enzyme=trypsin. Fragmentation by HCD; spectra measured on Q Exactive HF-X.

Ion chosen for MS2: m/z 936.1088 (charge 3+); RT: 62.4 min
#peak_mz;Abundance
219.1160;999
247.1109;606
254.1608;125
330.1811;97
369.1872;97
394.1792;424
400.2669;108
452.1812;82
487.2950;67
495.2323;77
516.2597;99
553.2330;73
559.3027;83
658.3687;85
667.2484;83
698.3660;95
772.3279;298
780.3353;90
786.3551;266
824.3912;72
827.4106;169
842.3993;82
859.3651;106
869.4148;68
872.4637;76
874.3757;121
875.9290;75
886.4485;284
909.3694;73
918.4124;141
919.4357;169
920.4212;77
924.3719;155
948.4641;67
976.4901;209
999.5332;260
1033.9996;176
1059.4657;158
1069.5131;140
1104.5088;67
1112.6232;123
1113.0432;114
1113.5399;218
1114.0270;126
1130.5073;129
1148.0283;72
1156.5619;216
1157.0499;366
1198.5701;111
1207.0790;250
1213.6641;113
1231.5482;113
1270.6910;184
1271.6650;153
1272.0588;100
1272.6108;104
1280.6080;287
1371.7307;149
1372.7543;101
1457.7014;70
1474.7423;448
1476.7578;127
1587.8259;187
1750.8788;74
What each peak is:
219.1160: a2
247.1109: b2
1474.7423: y14
394.1792: b3
1280.6080: y25++
886.4485: y8
999.5332: y9
1207.0790: y24++
1113.5399: y22++ iso1
1156.5619: y23++
976.4901: y19++
1587.8259: y15
1270.6910: y12
1033.9996: y20++
1371.7307: y13
1069.5131: y21++
1112.6232: y10
1113.0432: y22++
1213.6641: y11
1198.5701: y24-NH3++
400.2669: y3
330.1811: b3-CH4SO
658.3687: y6
495.2323: b4
1750.8788: y16
1148.0283: y23-NH3++
1457.7014: y14-NH3
869.4148: y8-NH3
487.2950: y4
1104.5088: y22-NH3++
Match: M[+15.9949]VFTSSADGGSYICTGTLLNNGNSPKR
Assignment confidence: secure
Mods: oxidation on M1 | Bond coverage: 19 of 26 | Precursor neutral mass: 2805.305 Da | Stretches of unproven order: M1-V2, G9-S11, G22-N23, P25-R27